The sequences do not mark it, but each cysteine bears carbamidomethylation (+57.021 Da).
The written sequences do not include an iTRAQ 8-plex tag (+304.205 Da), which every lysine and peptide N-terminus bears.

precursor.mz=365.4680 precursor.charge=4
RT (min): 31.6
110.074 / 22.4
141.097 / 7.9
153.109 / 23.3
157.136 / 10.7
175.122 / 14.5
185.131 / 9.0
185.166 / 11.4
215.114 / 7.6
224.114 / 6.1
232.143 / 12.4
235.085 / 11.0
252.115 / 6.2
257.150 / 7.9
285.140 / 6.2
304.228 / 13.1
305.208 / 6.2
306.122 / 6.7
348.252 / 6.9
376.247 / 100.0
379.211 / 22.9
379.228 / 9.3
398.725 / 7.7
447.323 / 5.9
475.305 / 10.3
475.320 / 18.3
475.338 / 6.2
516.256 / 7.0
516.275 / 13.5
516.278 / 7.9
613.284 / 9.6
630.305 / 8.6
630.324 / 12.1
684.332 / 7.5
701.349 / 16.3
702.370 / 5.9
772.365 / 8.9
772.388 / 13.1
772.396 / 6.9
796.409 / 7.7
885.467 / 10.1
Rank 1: AVVLAANHFGR
Assignment confidence: 99%
PTMs: only the fixed ones
Chemical formula: C59[13C]7H107N20[15N]O16
Calculated monoisotopic mass: 1457.8410 Da
Precursor error: +1.3 ppm
Share of listed intensity explained: 61%
Backbone bonds with an ion: 10 of 10
Source protein: proton-translocating NAD(P)(+) transhydrogenase (NNT, A0ABI7ZK95)
Protein positions: 205-215
Stretches of unproven order: none
Ion assignments:
* 110.074 = Imm-H
* 157.136 = int. LA-CO
* 175.122 = y1
* 185.131 = int. LA
* 215.114 = y2-NH3
* 232.143 = y2
* 348.252 = a1
* 376.247 = b1
* 379.211 = y3
* 447.323 = a2
* 475.320 = b2
* 516.275 = y4
* 613.284 = y5-NH3
* 630.305 = y5
* 684.332 = y6-NH3
* 701.349 = y6
* 772.388 = y7
* 885.467 = y8

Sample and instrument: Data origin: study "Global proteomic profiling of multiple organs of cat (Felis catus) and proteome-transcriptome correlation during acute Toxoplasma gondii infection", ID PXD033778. The analysed material came from Felis catus. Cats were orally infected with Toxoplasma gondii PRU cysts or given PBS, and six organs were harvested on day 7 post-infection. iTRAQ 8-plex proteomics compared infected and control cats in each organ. The sample: time: 7 days post-infection. For digestion, trypsin was used. The measurements were made on TripleTOF 5600.